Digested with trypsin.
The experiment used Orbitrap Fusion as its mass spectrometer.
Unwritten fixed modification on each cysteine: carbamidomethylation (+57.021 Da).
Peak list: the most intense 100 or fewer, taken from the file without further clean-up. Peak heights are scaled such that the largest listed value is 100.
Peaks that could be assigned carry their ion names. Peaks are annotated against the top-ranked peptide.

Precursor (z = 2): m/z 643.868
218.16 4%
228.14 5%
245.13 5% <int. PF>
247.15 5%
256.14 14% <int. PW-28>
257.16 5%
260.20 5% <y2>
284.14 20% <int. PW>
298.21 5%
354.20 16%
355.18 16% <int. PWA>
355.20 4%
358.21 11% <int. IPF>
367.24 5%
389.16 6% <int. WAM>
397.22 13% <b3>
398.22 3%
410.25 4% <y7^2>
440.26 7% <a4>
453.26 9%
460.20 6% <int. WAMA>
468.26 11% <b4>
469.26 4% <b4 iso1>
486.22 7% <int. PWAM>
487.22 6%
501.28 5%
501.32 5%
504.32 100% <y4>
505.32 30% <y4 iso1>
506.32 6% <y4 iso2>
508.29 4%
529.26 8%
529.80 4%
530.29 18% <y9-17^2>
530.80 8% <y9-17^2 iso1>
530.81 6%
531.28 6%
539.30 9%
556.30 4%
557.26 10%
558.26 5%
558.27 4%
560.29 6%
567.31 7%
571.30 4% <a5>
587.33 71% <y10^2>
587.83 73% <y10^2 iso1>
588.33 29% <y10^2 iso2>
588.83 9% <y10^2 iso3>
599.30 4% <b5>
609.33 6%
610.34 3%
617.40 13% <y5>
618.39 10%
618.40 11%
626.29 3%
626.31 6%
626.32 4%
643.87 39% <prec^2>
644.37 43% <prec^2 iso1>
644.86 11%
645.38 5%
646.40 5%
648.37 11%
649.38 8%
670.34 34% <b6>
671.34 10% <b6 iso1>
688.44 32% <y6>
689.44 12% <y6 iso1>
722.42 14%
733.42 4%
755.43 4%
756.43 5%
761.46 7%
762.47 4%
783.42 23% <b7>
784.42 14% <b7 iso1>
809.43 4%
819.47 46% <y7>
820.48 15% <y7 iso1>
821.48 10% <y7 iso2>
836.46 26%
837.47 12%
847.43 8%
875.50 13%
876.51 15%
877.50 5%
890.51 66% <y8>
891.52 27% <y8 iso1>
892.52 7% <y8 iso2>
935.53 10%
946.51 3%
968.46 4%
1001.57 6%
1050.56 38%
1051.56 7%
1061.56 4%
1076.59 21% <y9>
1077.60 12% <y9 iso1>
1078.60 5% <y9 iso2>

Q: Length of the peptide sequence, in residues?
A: Residue count: 11.

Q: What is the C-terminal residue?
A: Residue: lysine (K).

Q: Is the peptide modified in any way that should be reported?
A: No reportable modification.

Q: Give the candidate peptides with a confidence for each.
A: LPWAMAIPFLK (99%)

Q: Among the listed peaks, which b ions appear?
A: b3, b4, b5, b6 and b7.